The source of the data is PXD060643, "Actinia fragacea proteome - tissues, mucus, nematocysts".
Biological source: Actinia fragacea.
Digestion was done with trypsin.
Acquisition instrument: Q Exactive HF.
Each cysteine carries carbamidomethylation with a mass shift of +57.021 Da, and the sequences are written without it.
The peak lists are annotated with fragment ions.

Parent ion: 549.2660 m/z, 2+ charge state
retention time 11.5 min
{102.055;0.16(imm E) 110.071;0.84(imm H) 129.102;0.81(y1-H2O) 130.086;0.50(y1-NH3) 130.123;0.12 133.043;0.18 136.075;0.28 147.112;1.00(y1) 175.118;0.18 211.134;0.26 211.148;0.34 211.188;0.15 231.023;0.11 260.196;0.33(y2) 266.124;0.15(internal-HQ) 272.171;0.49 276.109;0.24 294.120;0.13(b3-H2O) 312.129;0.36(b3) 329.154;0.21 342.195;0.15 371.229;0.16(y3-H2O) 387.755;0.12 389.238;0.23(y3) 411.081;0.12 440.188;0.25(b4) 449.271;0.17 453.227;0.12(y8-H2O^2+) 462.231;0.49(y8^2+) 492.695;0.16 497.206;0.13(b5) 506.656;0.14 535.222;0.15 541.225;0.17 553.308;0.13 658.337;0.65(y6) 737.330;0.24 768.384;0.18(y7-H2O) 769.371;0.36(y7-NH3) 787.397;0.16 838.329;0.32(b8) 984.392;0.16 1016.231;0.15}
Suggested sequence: SSHQGPDELK
Posterior probability: 99%
Not ruled out: nothing close
Elemental formula: C45H72N14O18
Calculated monoisotopic mass: 1096.5149 Da
Precursor error: +2.3 ppm
Matched intensity: 61%
Cleavages seen: 7 of 9
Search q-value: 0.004
Cleavage: one end was not made by the enzyme
Residues whose order the peaks leave open: P6-D7